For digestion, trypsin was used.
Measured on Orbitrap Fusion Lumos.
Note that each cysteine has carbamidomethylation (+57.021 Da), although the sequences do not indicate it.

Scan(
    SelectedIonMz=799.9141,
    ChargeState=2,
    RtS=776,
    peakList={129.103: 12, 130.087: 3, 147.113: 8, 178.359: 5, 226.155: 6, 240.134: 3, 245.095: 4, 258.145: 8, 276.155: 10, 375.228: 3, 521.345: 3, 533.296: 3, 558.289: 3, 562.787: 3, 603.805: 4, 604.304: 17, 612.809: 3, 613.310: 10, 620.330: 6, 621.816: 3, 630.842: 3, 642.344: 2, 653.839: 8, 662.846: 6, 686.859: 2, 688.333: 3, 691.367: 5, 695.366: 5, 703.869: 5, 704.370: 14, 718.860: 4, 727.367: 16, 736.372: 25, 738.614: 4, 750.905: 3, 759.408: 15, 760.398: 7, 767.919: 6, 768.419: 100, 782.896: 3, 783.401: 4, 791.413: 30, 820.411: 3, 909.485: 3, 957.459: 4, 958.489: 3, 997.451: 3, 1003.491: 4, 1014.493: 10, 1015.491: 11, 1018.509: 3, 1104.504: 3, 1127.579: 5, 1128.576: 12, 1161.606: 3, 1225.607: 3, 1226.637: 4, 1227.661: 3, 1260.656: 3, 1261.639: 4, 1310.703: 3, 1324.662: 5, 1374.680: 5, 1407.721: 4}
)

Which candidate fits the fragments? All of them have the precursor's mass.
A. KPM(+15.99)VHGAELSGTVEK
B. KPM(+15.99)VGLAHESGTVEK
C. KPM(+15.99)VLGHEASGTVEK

KPM(+15.99)VLGHEASGTVEK, choice C. Per candidate, the matched b and y ions number 9 for A, 10 for B and 13 for C.

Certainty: 0.99
Interpreted peaks: y1 (147.113), y2 (276.155), y3 (375.228), y5 (533.296), y6 (620.330), y7 (691.367), y8 (820.411), y9 (957.459), y10 (1014.493), y11 (1127.579), y12 (1226.637), b2 (226.155), b12 2+ (612.809), y1-H2O (129.103), y1-NH3 (130.087), y2-H2O (258.145), y10-NH3 (997.451), y14-NH3 2+ (727.367), b5-CH4SO (521.345), b12-H2O 2+ (603.805), b12-NH3 2+ (604.304), b13-NH3 2+ (653.839), precursor-CH4SO 2+ (767.919), precursor-NH3 2+ (791.413), y10 isotope (1015.491)